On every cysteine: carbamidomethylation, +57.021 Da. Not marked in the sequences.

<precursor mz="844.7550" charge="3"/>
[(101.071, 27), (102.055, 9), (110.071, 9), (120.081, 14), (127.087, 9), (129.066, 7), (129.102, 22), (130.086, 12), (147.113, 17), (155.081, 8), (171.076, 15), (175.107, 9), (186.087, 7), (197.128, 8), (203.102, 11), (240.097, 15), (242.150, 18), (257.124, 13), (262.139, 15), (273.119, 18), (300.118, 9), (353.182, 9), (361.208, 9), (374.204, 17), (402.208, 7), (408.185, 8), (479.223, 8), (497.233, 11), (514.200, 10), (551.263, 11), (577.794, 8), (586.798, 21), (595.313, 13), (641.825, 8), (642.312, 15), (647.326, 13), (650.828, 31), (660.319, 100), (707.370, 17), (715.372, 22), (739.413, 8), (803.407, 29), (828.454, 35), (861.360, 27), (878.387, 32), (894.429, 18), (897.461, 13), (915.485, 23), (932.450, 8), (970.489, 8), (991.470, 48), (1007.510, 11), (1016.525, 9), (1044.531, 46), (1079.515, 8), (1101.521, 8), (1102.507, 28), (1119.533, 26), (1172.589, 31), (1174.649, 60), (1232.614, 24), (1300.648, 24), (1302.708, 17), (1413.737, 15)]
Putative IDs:
1. TTGARVELSEQQLQLW[+31.9898]PSDVDK (confidence 0.90)
Modifications: dioxidation on W16; Precursor error: -2.8 ppm; Explained intensity: 67%; Protein match: 2',3'-cyclic-nucleotide 3'-phosphodiesterase (CNP, P09543); Position in protein: 295-316; Species: Homo sapiens; Neutral mass: 2531.243 Da; Residues whose order the peaks leave open: G3-E7, P17-D19
Ion assignments:
[(101.071, 27) imm Q, (102.055, 9) imm E, (110.071, 9) ?, (120.081, 14) ?, (127.087, 9) ?, (129.066, 7) int GA, (129.102, 22) y1-H2O, (130.086, 12) y1-NH3, (147.113, 17) y1, (155.081, 8) ?, (171.076, 15) ?, (175.107, 9) a2, (186.087, 7) ?, (197.128, 8) ?, (203.102, 11) b2, (240.097, 15) ?, (242.150, 18) int QL, (257.124, 13) int QQ, (262.139, 15) y2, (273.119, 18) ?, (300.118, 9) int PSD, (353.182, 9) ?, (361.208, 9) y3, (374.204, 17) ?, (402.208, 7) ?, (408.185, 8) ?, (479.223, 8) ?, (497.233, 11) ?, (514.200, 10) ?, (551.263, 11) y9-H2O++, (577.794, 8) b11-H2O++, (586.798, 21) b11++, (595.313, 13) ?, (641.825, 8) b12-H2O++, (642.312, 15) y6-H2O, (647.326, 13) ?, (650.828, 31) b12++, (660.319, 100) y6, (707.370, 17) b13++, (715.372, 22) b7, (739.413, 8) ?, (803.407, 29) ?, (828.454, 35) b8, (861.360, 27) y7-NH3, (878.387, 32) y7, (894.429, 18) ?, (897.461, 13) ?, (915.485, 23) b9, (932.450, 8) ?, (970.489, 8) ?, (991.470, 48) y8, (1007.510, 11) ?, (1016.525, 9) ?, (1044.531, 46) b10, (1079.515, 8) ?, (1101.521, 8) y9-H2O, (1102.507, 28) y9-NH3, (1119.533, 26) y9, (1172.589, 31) b11, (1174.649, 60) ?, (1232.614, 24) y10, (1300.648, 24) b12, (1302.708, 17) ?, (1413.737, 15) b13]

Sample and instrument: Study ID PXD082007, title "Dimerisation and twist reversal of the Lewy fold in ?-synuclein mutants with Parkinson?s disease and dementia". The origin of the sample is Homo sapiens. Conditions of this sample: material: brain; extract: sarkosyl-insoluble fraction; method: label-free LC-MS/MS, Q Exactive Plus. Peptides were produced with trypsin as the protease. Fragmentation type: HCD.